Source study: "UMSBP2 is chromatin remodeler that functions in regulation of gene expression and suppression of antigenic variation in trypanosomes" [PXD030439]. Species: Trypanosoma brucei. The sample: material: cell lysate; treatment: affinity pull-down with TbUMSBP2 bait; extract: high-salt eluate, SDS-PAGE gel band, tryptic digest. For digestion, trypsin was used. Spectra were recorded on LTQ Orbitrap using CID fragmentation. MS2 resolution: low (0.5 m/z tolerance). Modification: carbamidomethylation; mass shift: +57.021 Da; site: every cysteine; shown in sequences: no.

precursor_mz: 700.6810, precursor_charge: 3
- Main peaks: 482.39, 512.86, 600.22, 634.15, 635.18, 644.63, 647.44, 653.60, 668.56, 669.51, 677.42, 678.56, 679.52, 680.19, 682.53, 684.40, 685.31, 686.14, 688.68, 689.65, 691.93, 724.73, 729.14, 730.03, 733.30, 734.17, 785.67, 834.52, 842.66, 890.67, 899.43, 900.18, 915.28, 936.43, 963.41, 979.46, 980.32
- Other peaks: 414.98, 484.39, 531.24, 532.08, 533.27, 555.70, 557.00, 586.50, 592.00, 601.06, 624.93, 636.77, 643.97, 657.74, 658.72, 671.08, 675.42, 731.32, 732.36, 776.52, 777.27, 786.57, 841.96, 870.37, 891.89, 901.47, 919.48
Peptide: AACDLLSGLHVETVTNM[+15.9949]PR
Probability: 0.99
PTMs: oxidation on M17
Error: +3.4 ppm
Bonds covered: 11 of 18
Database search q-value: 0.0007
Neutral mass: 2099.021 Da
Residues the ladder does not order: D4-L5, G8-L9, H10-V11, N16-R19
What each peak is:
y8++	482.39
b5	531.24
y4	533.27
y10++ or y16+++	600.22
b12-H2O++	624.93
y5 or b12++	634.15
y17+++	653.60
b13++	684.40
y12++	685.31
y13++	729.14
b7	731.32
y6	733.30
b14++	734.17
y14++	785.67
y7	834.52
y16++	899.43
b9	901.47
y8	963.41
y17++	979.46